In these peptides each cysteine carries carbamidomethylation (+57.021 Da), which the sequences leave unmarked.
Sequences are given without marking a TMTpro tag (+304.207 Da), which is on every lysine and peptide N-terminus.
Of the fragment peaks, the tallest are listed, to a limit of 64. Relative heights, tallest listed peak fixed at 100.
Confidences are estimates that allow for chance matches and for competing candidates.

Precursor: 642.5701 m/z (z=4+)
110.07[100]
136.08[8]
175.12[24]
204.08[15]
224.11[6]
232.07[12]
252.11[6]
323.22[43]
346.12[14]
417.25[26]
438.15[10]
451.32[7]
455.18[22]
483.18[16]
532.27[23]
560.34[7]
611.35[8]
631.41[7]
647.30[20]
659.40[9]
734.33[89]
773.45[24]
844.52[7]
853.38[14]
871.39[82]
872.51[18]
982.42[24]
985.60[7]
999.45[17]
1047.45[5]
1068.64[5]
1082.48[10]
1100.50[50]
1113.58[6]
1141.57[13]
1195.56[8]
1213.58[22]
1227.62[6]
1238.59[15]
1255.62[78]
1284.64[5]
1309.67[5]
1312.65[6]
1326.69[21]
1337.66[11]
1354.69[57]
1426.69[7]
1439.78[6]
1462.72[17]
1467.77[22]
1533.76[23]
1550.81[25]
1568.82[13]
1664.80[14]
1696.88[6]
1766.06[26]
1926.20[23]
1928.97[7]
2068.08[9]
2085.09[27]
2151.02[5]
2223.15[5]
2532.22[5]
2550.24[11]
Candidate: CANHPSAVNVLTQHSDDLER (0.99)
Modified residues: only the fixed ones; Chemical formula: C100[13C]7H172N32[15N]2O37S; Theoretical neutral mass: 2566.2519 Da; Precursor error: -0.2 ppm; Bonds covered: 11 of 19; Neutral mass: 2566.251 Da; Specificity: one end was not made by the enzyme
Marked peaks: 110.07 Imm-H; 175.12 y1; 224.11 internal NH-CO; 252.11 internal NH; 417.25 y3; 532.27 y4; 647.30 y5; 734.33 y6; 853.38 y7-H2O; 871.39 y7; 982.42 y8-NH3; 999.45 y8; 1082.48 y9-H2O; 1100.50 y9; 1113.58 a8; 1141.57 b8; 1195.56 y10-H2O; 1213.58 y10; 1227.62 a9; 1238.59 b9-NH3; 1255.62 b9; 1312.65 y11; 1326.69 a10; 1337.66 b10-NH3; 1354.69 b10; 1426.69 y12; 1439.78 a11; 1467.77 b11; 1550.81 b12-H2O; 1568.82 b12; 1696.88 b13; 2151.02 b17

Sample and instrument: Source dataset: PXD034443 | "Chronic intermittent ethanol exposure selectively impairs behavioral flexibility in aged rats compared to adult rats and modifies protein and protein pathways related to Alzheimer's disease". Origin (species): Rattus norvegicus. Experimental condition: material: hippocampus; time: young adult (8 weeks old at start); tmt mix: ethanol gavage and water gavage rats; fraction: 19. Peptides were produced with trypsin as the protease. Mass spectrometer: Q Exactive HF.